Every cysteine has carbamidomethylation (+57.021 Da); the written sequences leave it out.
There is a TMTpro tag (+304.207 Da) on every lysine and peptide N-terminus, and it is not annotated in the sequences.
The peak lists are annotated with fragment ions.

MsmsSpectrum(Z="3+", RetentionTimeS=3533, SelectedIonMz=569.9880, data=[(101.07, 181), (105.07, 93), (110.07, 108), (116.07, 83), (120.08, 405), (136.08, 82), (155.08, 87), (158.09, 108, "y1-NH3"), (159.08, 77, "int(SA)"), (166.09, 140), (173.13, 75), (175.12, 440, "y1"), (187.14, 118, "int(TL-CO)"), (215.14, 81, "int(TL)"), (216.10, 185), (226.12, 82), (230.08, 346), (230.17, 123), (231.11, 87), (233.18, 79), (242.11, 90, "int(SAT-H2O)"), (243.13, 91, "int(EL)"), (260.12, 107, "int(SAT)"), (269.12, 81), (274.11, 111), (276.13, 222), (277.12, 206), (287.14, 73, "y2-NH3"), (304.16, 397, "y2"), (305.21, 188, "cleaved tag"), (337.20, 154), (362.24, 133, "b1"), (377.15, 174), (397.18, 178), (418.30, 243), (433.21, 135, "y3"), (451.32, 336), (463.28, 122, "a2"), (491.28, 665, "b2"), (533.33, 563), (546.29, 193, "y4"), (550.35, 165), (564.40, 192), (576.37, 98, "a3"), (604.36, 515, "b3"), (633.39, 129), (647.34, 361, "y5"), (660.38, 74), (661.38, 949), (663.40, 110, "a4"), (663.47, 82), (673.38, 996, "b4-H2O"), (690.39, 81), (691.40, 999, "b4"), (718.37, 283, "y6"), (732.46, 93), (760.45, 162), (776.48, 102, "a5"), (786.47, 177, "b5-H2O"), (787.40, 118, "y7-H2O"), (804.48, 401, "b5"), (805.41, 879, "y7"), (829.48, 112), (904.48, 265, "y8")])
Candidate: GELSLVSATLEER - 99%
Calculated monoisotopic mass: 1706.9375 Da
Mass error: +2.7 ppm
Matched intensity: 56%
Backbone bonds with an ion: 12 of 12
Source protein: Biliverdin reductase A (BLVRA, P53004)
Protein positions: 181-193
Taxon: Homo sapiens
Precursor neutral mass: 1706.942 Da
Specificity: one end was not made by the enzyme
Order not shown by the fragments: none

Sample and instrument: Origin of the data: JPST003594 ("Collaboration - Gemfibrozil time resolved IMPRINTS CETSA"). The biological material was derived from Homo sapiens. Sample details: strain: PC3; fraction: 7. The protease here was trypsin. Mass spectrometer: Q Exactive. Fragmentation method: HCD.